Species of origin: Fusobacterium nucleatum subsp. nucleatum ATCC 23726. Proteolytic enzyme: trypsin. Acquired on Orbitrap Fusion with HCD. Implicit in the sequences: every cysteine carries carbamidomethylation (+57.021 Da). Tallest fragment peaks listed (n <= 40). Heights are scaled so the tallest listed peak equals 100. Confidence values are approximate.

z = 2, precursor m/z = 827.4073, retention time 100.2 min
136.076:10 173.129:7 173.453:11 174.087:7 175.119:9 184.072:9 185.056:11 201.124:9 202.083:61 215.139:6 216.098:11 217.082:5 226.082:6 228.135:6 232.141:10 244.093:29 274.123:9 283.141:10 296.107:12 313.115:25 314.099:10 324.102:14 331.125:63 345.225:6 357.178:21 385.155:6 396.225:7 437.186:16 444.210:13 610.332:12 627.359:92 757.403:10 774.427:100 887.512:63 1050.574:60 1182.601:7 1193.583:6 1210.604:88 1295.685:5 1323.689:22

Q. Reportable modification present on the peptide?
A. No.

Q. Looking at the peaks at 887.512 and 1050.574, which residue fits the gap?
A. gap=163.062; residue=tyrosine (Y); residue mass=163.063

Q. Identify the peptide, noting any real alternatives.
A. NSEICYIFPANIGR
Chance of being right: 99%

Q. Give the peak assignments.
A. 175.119: y1 | 232.141: y2 | 345.225: y3 | 627.359: y6 | 774.427: y7 | 887.512: y8 | 1050.574: y9 | 1210.604: y10 | 1323.689: y11 | 202.083: b2 | 331.125: b3 | 444.210: b4 | 610.332: y6-NH3 | 757.403: y7-NH3 | 1193.583: y10-NH3 | 184.072: b2-H2O | 185.056: b2-NH3 | 313.115: b3-H2O | 314.099: b3-NH3 | 174.087: a2 | 217.082: int. SE | 228.135: int. NI | 274.123: int. IC | 283.141: int. PAN | 296.107: int. CY-CO | 324.102: int. CY | 396.225: int. PANI | 437.186: int. ICY | 136.076: immonium Y

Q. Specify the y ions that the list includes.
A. y1, y2, y3, y6, y7, y8, y9, y10 and y11.